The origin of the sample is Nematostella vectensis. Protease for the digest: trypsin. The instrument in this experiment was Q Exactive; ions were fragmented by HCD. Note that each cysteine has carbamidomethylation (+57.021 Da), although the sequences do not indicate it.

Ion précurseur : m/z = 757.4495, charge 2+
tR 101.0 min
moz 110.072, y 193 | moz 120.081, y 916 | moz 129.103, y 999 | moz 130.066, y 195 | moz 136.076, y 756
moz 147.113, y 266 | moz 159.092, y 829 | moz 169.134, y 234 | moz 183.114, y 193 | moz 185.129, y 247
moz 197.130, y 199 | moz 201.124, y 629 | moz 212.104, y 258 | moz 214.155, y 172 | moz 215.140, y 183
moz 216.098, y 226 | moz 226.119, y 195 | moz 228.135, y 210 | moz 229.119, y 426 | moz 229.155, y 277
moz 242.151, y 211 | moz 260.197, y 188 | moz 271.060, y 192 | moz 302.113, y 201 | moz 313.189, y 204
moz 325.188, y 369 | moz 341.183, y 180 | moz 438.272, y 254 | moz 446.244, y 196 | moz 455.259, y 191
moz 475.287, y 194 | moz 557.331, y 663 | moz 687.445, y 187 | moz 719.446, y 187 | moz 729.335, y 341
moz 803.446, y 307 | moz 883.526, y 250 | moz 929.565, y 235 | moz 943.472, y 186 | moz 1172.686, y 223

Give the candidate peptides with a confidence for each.
DLIDKEIVISQLK
Est. probability: 0.99

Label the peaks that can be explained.
- 129.103: y1-H2O
- 201.124: a2
- 229.119: b2
- 147.113: y1
- 929.565: y8
- 1172.686: y10
- 475.287: y4
- 455.259: b8-NH3++
- 260.197: y2
- 687.445: y6

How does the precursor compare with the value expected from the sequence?
The calculated value is m/z 757.4454, and the resulting error is +5.4 ppm.

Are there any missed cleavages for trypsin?
The missed-cleavage count is 1, with no cut after K5.